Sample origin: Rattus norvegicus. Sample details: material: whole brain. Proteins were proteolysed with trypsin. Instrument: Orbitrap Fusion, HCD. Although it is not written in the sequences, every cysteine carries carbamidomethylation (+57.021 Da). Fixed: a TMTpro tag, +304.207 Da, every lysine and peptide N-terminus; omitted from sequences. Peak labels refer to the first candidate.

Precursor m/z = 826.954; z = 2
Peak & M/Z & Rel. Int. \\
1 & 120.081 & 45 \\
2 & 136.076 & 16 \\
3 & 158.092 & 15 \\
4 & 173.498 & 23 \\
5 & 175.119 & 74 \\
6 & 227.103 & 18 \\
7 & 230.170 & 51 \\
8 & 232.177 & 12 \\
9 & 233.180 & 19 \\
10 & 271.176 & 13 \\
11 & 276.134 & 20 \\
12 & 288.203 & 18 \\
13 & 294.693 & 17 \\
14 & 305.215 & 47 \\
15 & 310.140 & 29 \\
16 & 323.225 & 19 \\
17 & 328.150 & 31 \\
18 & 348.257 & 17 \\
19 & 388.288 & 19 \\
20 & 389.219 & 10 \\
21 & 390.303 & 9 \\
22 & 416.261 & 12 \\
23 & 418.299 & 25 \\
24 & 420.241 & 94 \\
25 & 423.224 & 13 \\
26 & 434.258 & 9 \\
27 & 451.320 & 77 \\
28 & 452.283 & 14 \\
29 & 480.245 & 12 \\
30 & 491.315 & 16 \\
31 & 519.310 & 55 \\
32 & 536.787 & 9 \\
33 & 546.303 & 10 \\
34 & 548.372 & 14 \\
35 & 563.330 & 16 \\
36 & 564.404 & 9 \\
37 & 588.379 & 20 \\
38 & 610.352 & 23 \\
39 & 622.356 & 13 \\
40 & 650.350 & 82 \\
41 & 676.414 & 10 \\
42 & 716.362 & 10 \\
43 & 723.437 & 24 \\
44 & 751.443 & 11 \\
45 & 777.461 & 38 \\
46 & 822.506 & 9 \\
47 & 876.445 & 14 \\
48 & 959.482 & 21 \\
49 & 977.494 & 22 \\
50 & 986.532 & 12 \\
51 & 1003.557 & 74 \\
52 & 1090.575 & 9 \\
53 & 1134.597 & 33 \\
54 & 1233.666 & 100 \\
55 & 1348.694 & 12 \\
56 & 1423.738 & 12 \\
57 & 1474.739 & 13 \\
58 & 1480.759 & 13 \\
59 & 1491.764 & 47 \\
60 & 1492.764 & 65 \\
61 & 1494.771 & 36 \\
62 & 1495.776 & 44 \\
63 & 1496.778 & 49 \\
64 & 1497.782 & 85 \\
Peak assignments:
  175.119 y(1) +R
  288.203 y(2) +I
  416.261 y(3) +Q
  563.330 y(4) +F
  676.414 y(5) +I
  777.461 y(6) +T
  1003.557 y(8) +PE
  1134.597 y(9) +M
  1233.666 y(10) +V
  420.241 b(1) +D
  519.310 b(2) +V
  650.350 b(3) +M
  876.445 b(5) +PE
  977.494 b(6) +T
  1090.575 b(7) +I
  158.092 y(1)-NH3
  271.176 y(2)-NH3
  546.303 y(4)-NH3
  986.532 y(8)-NH3
  959.482 b(6)-H2O
  491.315 a(2)
  622.356 a(3)
  227.103 internal-PE
  276.134 internal-FQ
  310.140 internal-PET-H2O
  328.150 internal-PET
  389.219 internal-IFQ
  716.362 internal-PETIFQ
  120.081 imm. F
  305.215 intact tag
Suggested sequence: DVMPETIFQIR, probability 0.99
Mods: only the fixed ones | Formula: C68[13C]7H122N16[15N]2O21S | Monoisotopic mass: 1651.8928 Da | Matched intensity: 53% | Cleavages seen: 9 of 10 | Organism: Rattus norvegicus | Observed mass: 1651.893 Da | Order not fixed by the main ion series: P4-E5